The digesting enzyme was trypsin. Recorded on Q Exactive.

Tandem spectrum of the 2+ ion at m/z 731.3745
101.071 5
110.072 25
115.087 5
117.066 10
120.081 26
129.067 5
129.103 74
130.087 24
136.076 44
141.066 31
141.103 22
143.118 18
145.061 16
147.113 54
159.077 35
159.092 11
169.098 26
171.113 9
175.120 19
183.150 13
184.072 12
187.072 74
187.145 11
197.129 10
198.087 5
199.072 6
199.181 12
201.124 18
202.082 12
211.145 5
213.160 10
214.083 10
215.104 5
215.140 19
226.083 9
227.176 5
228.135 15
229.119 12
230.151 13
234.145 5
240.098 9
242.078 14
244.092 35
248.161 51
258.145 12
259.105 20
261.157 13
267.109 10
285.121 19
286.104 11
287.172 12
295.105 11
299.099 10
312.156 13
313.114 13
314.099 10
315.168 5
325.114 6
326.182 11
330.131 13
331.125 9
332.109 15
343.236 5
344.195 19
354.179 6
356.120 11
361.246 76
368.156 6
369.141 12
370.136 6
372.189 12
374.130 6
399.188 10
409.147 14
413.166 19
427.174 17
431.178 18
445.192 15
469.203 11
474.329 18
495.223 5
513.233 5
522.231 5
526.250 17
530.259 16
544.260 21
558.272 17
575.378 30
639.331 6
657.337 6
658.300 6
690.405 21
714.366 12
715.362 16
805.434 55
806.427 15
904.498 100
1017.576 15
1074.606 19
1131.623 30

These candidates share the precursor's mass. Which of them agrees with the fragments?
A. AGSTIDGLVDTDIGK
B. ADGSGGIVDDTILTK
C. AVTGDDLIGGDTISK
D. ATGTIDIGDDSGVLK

It is B, ADGSGGIVDDTILTK. Tally of matched b and y ions: 3 for A, 14 for B, 3 for C and 1 for D.

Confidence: 0.99
Ions assigned:
- 904.50: y8
- 361.25: y3
- 129.10: y1-H2O
- 187.07: b2
- 805.43: y7
- 147.11: y1
- 248.16: y2
- 159.08: a2
- 244.09: b3
- 1131.62: y11
- 575.38: y5
- 130.09: y1-NH3
- 690.41: y6
- 259.11: GSGG internal
- 1074.61: y10
- 431.18: VDDT internal
- 474.33: y4
- 228.14: GGI internal
- 332.11: DDT internal
- 1017.58: y9
- 445.19: DDTI internal
- 230.15: y2-H2O
- 313.11: b4-H2O
- 330.13: VDD internal
- 202.08: GSG internal
- 184.07: GSG-H2O internal
- 314.10: DDT-H2O internal
- 331.13: b4
- 226.08: b3-H2O
- 370.14: b5-H2O
- 315.17: SGGI internal
- 343.24: y3-H2O